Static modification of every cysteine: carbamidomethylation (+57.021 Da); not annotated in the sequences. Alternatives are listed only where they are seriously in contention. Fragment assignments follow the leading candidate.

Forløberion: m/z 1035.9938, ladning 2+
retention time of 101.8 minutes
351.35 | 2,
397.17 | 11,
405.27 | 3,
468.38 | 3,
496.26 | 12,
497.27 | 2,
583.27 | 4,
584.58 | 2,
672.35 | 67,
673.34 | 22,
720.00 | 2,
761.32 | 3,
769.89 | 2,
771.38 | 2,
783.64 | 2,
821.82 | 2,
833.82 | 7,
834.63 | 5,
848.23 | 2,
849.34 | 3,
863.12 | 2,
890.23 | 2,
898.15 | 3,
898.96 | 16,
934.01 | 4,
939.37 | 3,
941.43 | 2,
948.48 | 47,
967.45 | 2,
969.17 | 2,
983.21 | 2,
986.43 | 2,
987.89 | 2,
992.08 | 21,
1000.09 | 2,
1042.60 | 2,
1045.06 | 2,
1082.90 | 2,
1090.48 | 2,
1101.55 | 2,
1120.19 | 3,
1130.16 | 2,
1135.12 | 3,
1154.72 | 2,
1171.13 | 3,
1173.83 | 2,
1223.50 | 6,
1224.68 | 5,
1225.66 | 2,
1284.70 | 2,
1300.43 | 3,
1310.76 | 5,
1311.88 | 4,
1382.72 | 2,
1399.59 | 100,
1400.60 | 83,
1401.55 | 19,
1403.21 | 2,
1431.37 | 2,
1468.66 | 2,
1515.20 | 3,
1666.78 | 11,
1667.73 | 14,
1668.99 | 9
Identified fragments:
405.27 y4
672.35 y7 +PGI
771.38 y8 +V
1223.50 y12
1310.76 y13 +S
761.32 b7
1300.43 b12
1399.59 b13 +V
1666.78 b16 +PGI
468.38 b4-H2O
673.34 y7 iso1
1224.68 y12 iso1
1311.88 y13 iso1
1400.60 b13 iso1
1667.73 b16 iso1
Sequence: DIEQAGFSPSHMVPGIEVSA
Posterior probability: 0.90
Modifications: none
Formula: C90H139N23O31S
Mass error: +0.1 ppm
Explained intensity: 59%
Bonds covered: 5 of 19
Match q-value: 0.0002
Protein: Catalase (cta1, P55306)
Position in protein: 314-333
Neutral mass: 2069.973 Da

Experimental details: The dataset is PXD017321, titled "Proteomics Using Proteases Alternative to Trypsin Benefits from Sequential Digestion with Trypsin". Sampled organism(s): Schizosaccharomyces pombe OY26. Experimental condition: strain: oy26; material: whole cell lysate; extract: in-gel digest with AspN. Proteolytic enzyme: Asp-N. Fragmentation: CID; instrument: LTQ Orbitrap Elite. Low-resolution MS/MS; allow 0.5 m/z on fragment masses.